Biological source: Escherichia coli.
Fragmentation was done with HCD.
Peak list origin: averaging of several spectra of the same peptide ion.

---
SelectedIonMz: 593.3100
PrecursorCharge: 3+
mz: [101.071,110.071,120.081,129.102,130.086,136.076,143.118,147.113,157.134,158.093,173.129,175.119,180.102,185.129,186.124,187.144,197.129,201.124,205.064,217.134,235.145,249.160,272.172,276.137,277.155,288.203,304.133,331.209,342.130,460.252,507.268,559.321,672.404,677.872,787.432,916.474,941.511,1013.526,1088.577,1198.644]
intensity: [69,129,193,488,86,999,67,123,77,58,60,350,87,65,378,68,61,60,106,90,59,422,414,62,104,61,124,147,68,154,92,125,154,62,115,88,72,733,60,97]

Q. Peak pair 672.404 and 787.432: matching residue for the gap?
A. Gap 115.028: aspartate (D), residue mass 115.027.

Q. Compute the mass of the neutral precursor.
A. 1776.908 Da, from (m/z − 1.00728) × 3.

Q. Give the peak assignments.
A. 175.12 = y1+ +R, 331.21 = y3+ +GV, 460.25 = y4+ +E, 559.32 = y5+ +V, 672.40 = y6+ +L, 787.43 = y7+ +D, 916.47 = y8+ +E, 1013.53 = y9+ +P, 507.27 = y9++, 1198.64 = y11+ +GK, 677.87 = y13++ +GV, 277.16 = b2+ +YL, 158.09 = y1-NH3+, 249.16 = a2+, 186.12 = internal GK, 205.06 = internal M[Oxidation]G, 304.13 = internal M[Oxidation]GV, 342.13 = internal PED, 136.08 = imm Y

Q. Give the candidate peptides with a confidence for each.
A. YLM[Oxidation]GVGKPEDLVEGVR [secure, 99%]

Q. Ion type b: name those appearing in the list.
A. b2.

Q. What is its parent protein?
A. Queuine tRNA-ribosyltransferase (tgt, P0A847), residues 242 to 257.

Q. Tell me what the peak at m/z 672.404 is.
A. The ion y6+ accounts for m/z 672.404: the last 6 residues (LVEGVR), charge 1+.